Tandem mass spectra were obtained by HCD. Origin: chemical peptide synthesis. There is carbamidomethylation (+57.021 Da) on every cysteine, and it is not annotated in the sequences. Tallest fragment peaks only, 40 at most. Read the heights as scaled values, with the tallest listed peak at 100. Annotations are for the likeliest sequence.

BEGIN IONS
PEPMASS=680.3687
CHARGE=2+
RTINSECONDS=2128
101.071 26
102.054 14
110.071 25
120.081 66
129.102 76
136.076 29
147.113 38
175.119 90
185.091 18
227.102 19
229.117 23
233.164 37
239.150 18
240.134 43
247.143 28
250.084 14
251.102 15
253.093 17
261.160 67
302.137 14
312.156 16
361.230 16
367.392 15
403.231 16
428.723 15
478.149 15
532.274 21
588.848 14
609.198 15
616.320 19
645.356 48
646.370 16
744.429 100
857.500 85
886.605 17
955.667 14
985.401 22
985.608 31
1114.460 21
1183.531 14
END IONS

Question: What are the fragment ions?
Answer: 175.119 is y1 +R; 403.231 is y3 +LD; 532.274 is y4 +E; 645.356 is y5 +L; 744.429 is y6 +V; 985.608 is y8 +KI; 616.320 is b5; 101.071 is immonium Q; 102.054 is immonium E

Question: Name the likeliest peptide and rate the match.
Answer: MDQKIVLELDR 0.99